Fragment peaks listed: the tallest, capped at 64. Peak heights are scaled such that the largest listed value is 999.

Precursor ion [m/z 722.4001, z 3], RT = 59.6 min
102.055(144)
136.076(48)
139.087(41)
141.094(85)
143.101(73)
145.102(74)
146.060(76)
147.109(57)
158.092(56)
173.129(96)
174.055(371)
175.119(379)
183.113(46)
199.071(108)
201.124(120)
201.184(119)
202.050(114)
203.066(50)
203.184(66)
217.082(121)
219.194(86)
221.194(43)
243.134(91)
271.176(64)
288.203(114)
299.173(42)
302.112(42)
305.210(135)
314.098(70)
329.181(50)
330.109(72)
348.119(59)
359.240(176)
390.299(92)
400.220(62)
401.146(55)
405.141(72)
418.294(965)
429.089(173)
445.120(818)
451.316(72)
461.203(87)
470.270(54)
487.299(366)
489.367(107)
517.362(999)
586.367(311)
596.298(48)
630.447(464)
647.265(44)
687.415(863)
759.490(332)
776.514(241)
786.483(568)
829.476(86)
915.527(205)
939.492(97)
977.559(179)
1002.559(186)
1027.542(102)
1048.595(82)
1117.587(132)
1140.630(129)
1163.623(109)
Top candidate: [+304.2054]-LVLEW[+31.9898]ADSEVTVQALR (prob. 90%)
Molecular formula: C89[13C]7H157N24[15N]O31; Cleavages seen: 15 of 15; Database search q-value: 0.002; From protein: RNA binding motif protein 19 (Rbm19, A0ABK0LLW4); Protein positions: 954-969; Neutral mass: 2164.178 Da
Peaks accounted for:
102.055(144) = E immonium
136.076(48) = ?
139.087(41) = ?
141.094(85) = ?
143.101(73) = ?
145.102(74) = ?
146.060(76) = ?
147.109(57) = ?
158.092(56) = y1-NH3
173.129(96) = internal-VT-CO
174.055(371) = ?
175.119(379) = y1
183.113(46) = internal-VT-H2O
199.071(108) = internal-SE-H2O
201.124(120) = internal-VT
201.184(119) = ?
202.050(114) = ?
203.066(50) = internal-DS
203.184(66) = ?
217.082(121) = internal-SE
219.194(86) = ?
221.194(43) = ?
243.134(91) = internal-LE
271.176(64) = y2-NH3
288.203(114) = y2
299.173(42) = internal-VQA
302.112(42) = ?
305.210(135) = whole tag
314.098(70) = ?
329.181(50) = internal-TVQ
330.109(72) = internal-EW[+31.9898]-H2O
348.119(59) = internal-EW[+31.9898]
359.240(176) = y3
390.299(92) = a1
400.220(62) = internal-TVQA
401.146(55) = ?
405.141(72) = internal-W[+31.9898]AD
418.294(965) = b1
429.089(173) = ?
445.120(818) = ?
451.316(72) = ?
461.203(87) = internal-LEW[+31.9898]
470.270(54) = y4-NH3
487.299(366) = y4
489.367(107) = a2
517.362(999) = b2
586.367(311) = y5
596.298(48) = ?
630.447(464) = b3
647.265(44) = ?
687.415(863) = y6
759.490(332) = b4
776.514(241) = ?
786.483(568) = y7
829.476(86) = ?
915.527(205) = y8
939.492(97) = ?
977.559(179) = b5
1002.559(186) = y9
1027.542(102) = ?
1048.595(82) = b6
1117.587(132) = y10
1140.630(129) = ?
1163.623(109) = b7

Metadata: The material is from Rattus rattus. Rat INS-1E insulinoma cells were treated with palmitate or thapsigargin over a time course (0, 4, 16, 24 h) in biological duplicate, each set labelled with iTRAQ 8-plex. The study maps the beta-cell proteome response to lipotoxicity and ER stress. Sample details: material: INS-1E insulinoma cells; strain: INS-1E. enzyme=trypsin. Fragmentation was carried out by HCD, with LTQ Orbitrap Velos as the instrument.